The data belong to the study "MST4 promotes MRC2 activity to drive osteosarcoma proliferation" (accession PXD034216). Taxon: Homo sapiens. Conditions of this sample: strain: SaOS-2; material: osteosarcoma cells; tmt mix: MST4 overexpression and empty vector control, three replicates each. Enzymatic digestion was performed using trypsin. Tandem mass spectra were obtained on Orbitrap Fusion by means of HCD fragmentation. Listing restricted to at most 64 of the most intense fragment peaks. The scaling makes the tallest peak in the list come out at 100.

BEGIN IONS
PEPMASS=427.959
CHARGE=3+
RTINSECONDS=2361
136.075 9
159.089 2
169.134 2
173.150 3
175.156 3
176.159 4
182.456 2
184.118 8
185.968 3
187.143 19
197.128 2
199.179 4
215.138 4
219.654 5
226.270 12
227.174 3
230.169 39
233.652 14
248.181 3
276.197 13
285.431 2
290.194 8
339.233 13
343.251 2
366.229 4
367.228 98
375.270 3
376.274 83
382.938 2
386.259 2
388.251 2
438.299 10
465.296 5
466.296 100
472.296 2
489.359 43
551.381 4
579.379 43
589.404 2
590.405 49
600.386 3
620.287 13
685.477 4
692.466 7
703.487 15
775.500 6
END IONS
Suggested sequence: [TMT6plex]-HVLLTLK[TMT6plex]
Certainty: moderate
Other possibilities: [TMT6plex]-HVLLTIK[TMT6plex], very weak
Precursor neutral mass: 1280.855 Da
What each peak is (top candidate): b1++ at 184.118; int. LT-CO at 187.143; int. LT-H2O at 197.128; int. LL-CO at 199.179; int. LT at 215.138; int. LL at 227.174; whole tag at 230.169; b2++ at 233.652; b3++ at 290.194; a1 at 339.233; b1 at 367.228; y1 at 376.274; b5-H2O++ at 388.251; a2 at 438.299; b2 at 466.296; y2 at 489.359; a3 at 551.381; b3 at 579.379; y3 at 590.405; y4-H2O at 685.477; b4 at 692.466; y4 at 703.487; b5-H2O at 775.500